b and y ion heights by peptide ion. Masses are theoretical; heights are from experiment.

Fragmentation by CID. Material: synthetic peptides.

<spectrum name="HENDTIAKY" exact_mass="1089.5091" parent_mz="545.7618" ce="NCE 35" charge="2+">
<MZ>182.081 248.593 267.109 310.176 355.690 381.152 391.177 455.225 477.232 494.297 496.179 595.345 597.226 710.310 781.348 824.415 909.442 953.457</MZ>
<intensity>60 50 110 190 10 120 10 120 10 40 200 150 90 340 1000 160 130 130</intensity>
<annotation>"y1" "b4^2" "b2" "y2" "y6^2" "b3" "b7^2" "b8^2" "y8^2" "y4" "b4" "y5" "b5" "b6" "b7" "y7" "b8" "y8"</annotation>
</spectrum>

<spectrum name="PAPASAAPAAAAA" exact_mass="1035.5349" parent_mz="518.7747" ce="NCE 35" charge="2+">
<MZ>161.092 471.256 495.256 542.293 566.293 805.420 876.457</MZ>
<intensity>125 250 187 62 312 250 1000</intensity>
<annotation>"y2" "y6" "b6" "y7" "b7" "b10" "b11"</annotation>
</spectrum>

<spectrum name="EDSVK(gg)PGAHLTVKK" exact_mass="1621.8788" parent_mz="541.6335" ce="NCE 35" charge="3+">
<MZ>245.077 363.237 385.688 398.756 414.198 427.266 431.177 475.324 475.793 588.408 596.862 646.396 689.912 725.467 738.894 747.425</MZ>
<intensity>20 30 10 20 20 20 70 20 1000 90 420 70 150 10 100 20</intensity>
<annotation>"b2" "y6^2" "b6^2" "y7^2" "b7^2" "y8^2" "b4" "y4" "y9^2" "y5" "y10^2" "y11^2" "y12^2" "y6" "b13^2" "y13^2"</annotation>
</spectrum>

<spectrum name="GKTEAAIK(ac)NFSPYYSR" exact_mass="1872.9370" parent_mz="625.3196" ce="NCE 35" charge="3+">
<MZ>262.151 343.169 386.685 416.214 421.243 425.214 460.219 478.264 487.251 517.241 551.798 558.288 588.278 595.314 602.293 643.841 658.835 671.372 685.330 694.354 729.872 772.362 806.904 841.478 844.918 850.420 919.431 955.521 1033.474 1102.589 1189.621</MZ>
<intensity>30 270 110 20 100 60 30 90 50 50 510 80 80 740 320 10 150 170 1000 50 40 620 50 70 30 20 70 50 140 60 70</intensity>
<annotation>"y2" "y5^2" "y6^2" "b4" "b8^2" "y3" "y7^2" "b9^2" "b5" "y8^2" "b10^2" "b6" "y4" "b11^2" "y9^2" "b12^2" "y10^2" "b7" "y5" "y11^2" "y12^2" "y6" "b14^2" "b8" "y14^2" "b15^2" "y7" "b9" "y8" "b10" "b11"</annotation>
</spectrum>

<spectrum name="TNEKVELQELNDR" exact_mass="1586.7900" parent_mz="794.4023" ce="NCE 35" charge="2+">
<MZ>290.146 345.140 387.691 404.189 471.748 473.235 517.273 536.269 572.304 592.812 622.336 646.315 649.833 686.857 701.346 707.346 743.878 774.374 814.430 887.458 942.489 1016.501 1071.532 1115.569 1184.616 1243.664 1298.659 1413.686</MZ>
<intensity>50 20 10 200 30 350 260 30 370 20 50 470 20 10 180 10 50 480 150 520 220 1000 140 630 170 80 40 70</intensity>
<annotation>"y2" "b3" "y6^2" "y3" "b8^2" "b4" "y4" "b9^2" "b5" "b10^2" "y10^2" "y5" "b11^2" "y11^2" "b6" "b12^2" "y12^2" "y6" "b7" "y7" "b8" "y8" "b9" "y9" "b10" "y10" "b11" "b12"</annotation>
</spectrum>

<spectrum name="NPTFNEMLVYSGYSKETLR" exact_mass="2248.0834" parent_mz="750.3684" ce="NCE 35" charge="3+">
<MZ>212.103 313.151 389.251 448.745 460.219 477.256 518.293 520.772 574.262 602.304 646.388 651.838 703.305 708.380 733.420 773.900 834.345 838.422 866.406 895.443 896.484 930.927 947.429 953.505 968.977 1019.501 1037.993 1040.537 1046.498 1068.027 1203.600</MZ>
<intensity>10 20 20 20 20 40 40 90 20 320 40 120 30 210 240 270 10 200 20 840 360 30 20 60 1000 500 10 40 30 40 30</intensity>
<annotation>"b2" "b3" "y3" "y7^2" "b4" "y8^2" "y4" "y9^2" "b5" "y10^2" "y5" "y11^2" "b6" "y12^2" "y6" "y13^2" "b7" "y14^2" "b15^2" "y15^2" "y7" "b16^2" "b8" "y8" "y16^2" "y17^2" "b18^2" "y9" "b9" "y18^2" "y10"</annotation>
</spectrum>

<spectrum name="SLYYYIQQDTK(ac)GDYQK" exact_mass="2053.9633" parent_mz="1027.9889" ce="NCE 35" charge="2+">
<MZ>364.187 438.235 498.735 527.250 553.262 610.283 626.794 683.336 690.313 723.351 764.868 780.389 803.397 809.375 846.399 881.436 927.931 931.456 954.936 984.473 996.463 1059.515 1124.522 1174.542 1252.580 1275.589 1365.664 1445.695 1502.716 1528.728 1617.743 1691.791 1780.807 1908.865</MZ>
<intensity>80 180 40 90 160 880 30 30 250 10 80 390 370 10 320 360 370 190 50 30 860 250 670 190 1000 150 650 470 140 480 200 90 170 130</intensity>
<annotation>"b3" "y3" "y8^2" "b4" "y4" "y5" "y10^2" "y11^2" "b5" "b11^2" "y12^2" "y6" "b6" "b13^2" "y13^2" "y7" "y14^2" "b7" "b15^2" "y15^2" "y8" "b8" "y9" "b9" "y10" "b10" "y11" "b11" "b12" "y12" "b13" "y13" "b14" "b15"</annotation>
</spectrum>

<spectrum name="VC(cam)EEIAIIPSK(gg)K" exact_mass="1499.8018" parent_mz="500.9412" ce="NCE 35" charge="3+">
<MZ>287.171 343.713 400.255 476.283 492.316 573.336 621.359 631.276 686.420 701.374 702.313 799.504 815.397 928.481</MZ>
<intensity>320 110 30 40 10 1000 30 30 60 10 120 10 530 60</intensity>
<annotation>"y4^2" "y5^2" "y6^2" "y3" "y8^2" "y4" "y10^2" "b5" "y5" "y11^2" "b6" "y6" "b7" "b8"</annotation>
</spectrum>

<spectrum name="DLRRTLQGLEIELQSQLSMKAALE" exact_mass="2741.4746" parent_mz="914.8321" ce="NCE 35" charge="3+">
<MZ>385.219 403.219 442.259 470.770 527.312 531.314 591.833 603.313 642.368 648.375 659.855 662.354 712.896 749.386 755.452 769.438 780.919 833.468 845.440 862.470 876.984 883.511 930.493 940.532 941.013 990.529 997.555 1041.071 1051.064 1053.616 1077.561 1106.591 1170.639 1179.639 1182.659 1205.620 1241.676 1298.218 1318.703 1560.830</MZ>
<intensity>30 10 20 20 50 50 150 40 10 150 10 30 270 70 40 140 40 280 30 40 460 50 60 50 430 10 660 480 10 20 70 1000 460 30 20 60 170 30 40 20</intensity>
<annotation>"b3" "y4" "b7^2" "b8^2" "b9^2" "y5" "b10^2" "y11^2" "b5" "b11^2" "y12^2" "y6" "b12^2" "y7" "b6" "b13^2" "y14^2" "b14^2" "y15^2" "y8" "b15^2" "b7" "y17^2" "b8" "b16^2" "y9" "b17^2" "b18^2" "y19^2" "b9" "y10" "b19^2" "b20^2" "y21^2" "b10" "y11" "b22^2" "b23^2" "y12" "y14"</annotation>
</spectrum>

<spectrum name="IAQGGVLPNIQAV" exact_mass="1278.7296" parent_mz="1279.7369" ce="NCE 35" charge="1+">
<MZ>526.298 639.382 641.362 736.435 754.446 850.478 853.514 910.536 963.562 967.557 1091.621 1095.616 1162.658 1166.653</MZ>
<intensity>30 90 1000 20 300 140 10 40 510 130 330 150 450 10</intensity>
<annotation>"b6" "b7" "y6" "b8" "y7" "b9" "y8" "y9" "b10" "y10" "b11" "y11" "b12" "y12"</annotation>
</spectrum>

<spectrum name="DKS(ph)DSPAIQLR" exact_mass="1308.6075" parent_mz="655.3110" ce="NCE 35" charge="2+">
<MZ>244.129 288.203 300.695 307.097 349.221 355.623 391.142 392.737 411.128 416.262 450.251 511.713 526.154 529.346 568.255 597.798 600.383 613.187 697.436 710.239 781.276 784.468 894.360 899.495 1022.419 1066.493 1135.503</MZ>
<intensity>200 110 80 30 20 70 30 80 50 180 60 40 180 40 90 1000 180 170 430 30 20 260 90 130 20 120 140</intensity>
<annotation>"b2" "y2" "y5^2" "b5^2" "y6^2" "b6^2" "b7^2" "y7^2" "b3" "y3" "y8^2" "b9^2" "b4" "y4" "b10^2" "y10^2" "y5" "b5" "y6" "b6" "b7" "y7" "b8" "y8" "b9" "y9" "b10"</annotation>
</spectrum>